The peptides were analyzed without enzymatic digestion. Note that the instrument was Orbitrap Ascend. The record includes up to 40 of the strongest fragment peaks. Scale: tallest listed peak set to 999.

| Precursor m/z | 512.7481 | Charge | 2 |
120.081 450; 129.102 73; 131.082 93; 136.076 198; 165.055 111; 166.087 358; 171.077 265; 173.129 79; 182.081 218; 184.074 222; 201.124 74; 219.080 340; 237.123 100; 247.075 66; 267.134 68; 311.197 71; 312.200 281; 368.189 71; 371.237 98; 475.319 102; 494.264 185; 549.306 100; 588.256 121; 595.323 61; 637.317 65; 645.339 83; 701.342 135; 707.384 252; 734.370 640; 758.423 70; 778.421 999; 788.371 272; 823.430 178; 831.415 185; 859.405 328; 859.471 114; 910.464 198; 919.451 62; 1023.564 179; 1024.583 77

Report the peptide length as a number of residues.
The peptide has 9 residues.

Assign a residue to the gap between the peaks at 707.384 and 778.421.
The observed gap, 71.037, agrees with the residue mass of alanine (A), 71.037.

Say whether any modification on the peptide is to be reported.
No modification to report.

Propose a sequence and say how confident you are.
DMANRISAF
Estimated confidence: 99%

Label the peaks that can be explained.
166.087 y1, 237.123 y2, 707.384 y6, 778.421 y7, 247.075 b2, 588.256 b5, 701.342 b6, 788.371 b7, 859.405 b8, 219.080 a2, 831.415 a8, 173.129 int. IS-CO, 201.124 int. IS, 120.081 immonium F